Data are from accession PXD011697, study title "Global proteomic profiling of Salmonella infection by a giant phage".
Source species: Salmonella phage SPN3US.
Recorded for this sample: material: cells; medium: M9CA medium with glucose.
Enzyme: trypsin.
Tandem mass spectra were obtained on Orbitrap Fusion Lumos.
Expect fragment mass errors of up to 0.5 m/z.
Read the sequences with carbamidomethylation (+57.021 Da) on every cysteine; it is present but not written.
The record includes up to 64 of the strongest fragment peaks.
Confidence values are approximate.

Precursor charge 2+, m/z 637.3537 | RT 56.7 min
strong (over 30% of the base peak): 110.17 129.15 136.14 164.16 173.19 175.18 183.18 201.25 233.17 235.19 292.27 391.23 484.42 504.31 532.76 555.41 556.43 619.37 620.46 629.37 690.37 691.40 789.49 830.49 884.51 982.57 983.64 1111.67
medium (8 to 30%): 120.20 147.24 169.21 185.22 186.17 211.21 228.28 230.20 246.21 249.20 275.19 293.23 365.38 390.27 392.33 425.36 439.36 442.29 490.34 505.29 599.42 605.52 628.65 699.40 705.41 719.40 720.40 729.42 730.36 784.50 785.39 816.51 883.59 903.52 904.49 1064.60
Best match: (+26)-HQVVNDLPLGR, probability 75%
Precursor neutral mass: 1272.693 Da
Interpreted peaks:
  110.17 imm(H)
  136.14 a1
  164.16 b1
  175.18 y1
  275.19 b2-NH3
  292.27 b2
  391.23 b3
  425.36 y4-NH3
  442.29 y4
  490.34 b4
  555.41 y5
  628.65 precursor-H2O^2+
  719.40 b6
  784.50 y7
  883.59 y8
  982.57 y9